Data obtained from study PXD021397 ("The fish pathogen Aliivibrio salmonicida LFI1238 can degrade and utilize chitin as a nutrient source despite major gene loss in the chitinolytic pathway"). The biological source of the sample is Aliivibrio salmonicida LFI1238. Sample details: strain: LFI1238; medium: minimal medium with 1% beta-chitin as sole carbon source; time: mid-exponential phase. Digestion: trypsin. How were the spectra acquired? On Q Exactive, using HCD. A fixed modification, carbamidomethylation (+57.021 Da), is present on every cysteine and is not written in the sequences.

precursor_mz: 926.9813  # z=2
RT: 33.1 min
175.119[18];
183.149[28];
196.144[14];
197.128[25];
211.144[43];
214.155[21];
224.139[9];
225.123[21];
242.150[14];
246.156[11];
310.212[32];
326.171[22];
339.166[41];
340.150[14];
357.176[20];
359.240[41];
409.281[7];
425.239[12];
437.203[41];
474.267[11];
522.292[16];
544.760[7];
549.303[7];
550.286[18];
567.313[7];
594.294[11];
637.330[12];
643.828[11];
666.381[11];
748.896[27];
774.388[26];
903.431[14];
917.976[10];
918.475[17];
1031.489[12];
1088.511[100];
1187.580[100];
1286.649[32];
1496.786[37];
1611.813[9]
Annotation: y1 at 175.119, int(PL-CO) at 183.149, int(PL) at 211.144, a2 at 214.155, b2-H2O at 224.139, b2-NH3 at 225.123, b2 at 242.150, y2 at 246.156, int(PLV) at 310.212, int(LDP) at 326.171, b3-H2O at 339.166, b3-NH3 at 340.150, b3 at 357.176, y3 at 359.240, int(PLVV) at 409.281, int(DPLV) at 425.239, b4-NH3 at 437.203, y4 at 474.267, y9++ at 544.760, b5-H2O at 549.303, b5-NH3 at 550.286, b5 at 567.313, y10++ at 594.294, y5 at 637.330, y11++ at 643.828, b6 at 666.381, y13++ at 748.896, y6 at 774.388, y7 at 903.431, p-H2O++ at 917.976, p-NH3++ at 918.475, y8 at 1031.489, y9 at 1088.511, y10 at 1187.580, y11 at 1286.649, y13 at 1496.786, y14 at 1611.813
Best match: QLDPLVVGQEHYDIAR
Posterior probability: 99%
Matched intensity: 94%